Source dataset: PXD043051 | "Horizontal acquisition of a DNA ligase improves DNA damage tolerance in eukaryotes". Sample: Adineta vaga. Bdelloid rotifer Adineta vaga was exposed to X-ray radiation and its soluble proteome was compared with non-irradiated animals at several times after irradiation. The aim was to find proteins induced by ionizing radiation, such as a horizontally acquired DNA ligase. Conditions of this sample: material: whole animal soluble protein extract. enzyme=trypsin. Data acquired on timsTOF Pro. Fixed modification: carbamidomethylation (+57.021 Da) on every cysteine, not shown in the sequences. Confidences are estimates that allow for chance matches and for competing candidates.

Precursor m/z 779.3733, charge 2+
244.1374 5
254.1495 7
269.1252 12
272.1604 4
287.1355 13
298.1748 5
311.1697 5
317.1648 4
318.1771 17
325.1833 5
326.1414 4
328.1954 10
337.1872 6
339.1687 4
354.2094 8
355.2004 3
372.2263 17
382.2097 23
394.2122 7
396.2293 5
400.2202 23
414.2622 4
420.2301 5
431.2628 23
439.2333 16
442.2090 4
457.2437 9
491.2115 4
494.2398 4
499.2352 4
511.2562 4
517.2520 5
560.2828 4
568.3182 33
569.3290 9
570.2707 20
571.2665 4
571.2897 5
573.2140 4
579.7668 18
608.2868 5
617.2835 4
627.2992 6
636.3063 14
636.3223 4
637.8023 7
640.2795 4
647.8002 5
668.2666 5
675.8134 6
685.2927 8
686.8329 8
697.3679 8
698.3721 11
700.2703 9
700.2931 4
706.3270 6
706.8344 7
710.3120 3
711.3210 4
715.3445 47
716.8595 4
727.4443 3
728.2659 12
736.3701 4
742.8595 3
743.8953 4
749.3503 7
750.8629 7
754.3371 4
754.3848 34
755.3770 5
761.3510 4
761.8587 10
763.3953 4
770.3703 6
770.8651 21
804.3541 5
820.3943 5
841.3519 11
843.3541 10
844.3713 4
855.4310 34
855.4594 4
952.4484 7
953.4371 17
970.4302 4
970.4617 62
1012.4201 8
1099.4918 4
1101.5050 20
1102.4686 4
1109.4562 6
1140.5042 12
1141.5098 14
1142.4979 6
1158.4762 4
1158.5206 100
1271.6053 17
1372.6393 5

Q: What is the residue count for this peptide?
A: 16 residues.

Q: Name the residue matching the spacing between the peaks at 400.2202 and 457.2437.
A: Between the peaks lies a gap of 57.0235, matching glycine (G), for which the residue mass is 57.0215.

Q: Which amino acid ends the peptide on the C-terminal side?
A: K, that is, lysine.

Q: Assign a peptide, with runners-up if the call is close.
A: GAGTLGMDTGEHLGNK (99%)

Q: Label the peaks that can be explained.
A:
mz,ion
318.1771,y3
431.2628,y4
568.3182,y5
697.3679,y6
754.3848,y7
855.4310,y8
970.4617,y9
1101.5050,y10
1158.5206,y11
579.7668,y11^2
1271.6053,y12
636.3063,y12^2
1372.6393,y13
686.8329,y13^2
715.3445,y14^2
750.8629,y15^2
287.1355,b4
400.2202,b5
457.2437,b6
804.3541,b9
706.3270,b15^2
736.3701,y7-H2O
952.4484,y9-H2O
953.4371,y9-NH3
1140.5042,y11-H2O
1141.5098,y11-NH3
627.2992,y12-H2O^2
706.8344,y14-NH3^2
269.1252,b4-H2O
382.2097,b5-H2O
439.2333,b6-H2O
570.2707,b7-H2O
685.2927,b8-H2O
1109.4562,b12-H2O
372.2263,a5
770.3703,prec-H2O^2
770.8651,prec-NH3^2
254.1495,internal GTL-H2O
272.1604,internal GTL

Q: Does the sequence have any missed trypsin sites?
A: No, none.

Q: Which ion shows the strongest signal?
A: The signal at m/z 1158.5206 corresponds to y11, namely the last 11 residues (GMDTGEHLGNK), charge 1+.

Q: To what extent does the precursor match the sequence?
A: Calculated m/z 779.3699 implies an error of +4.3 ppm.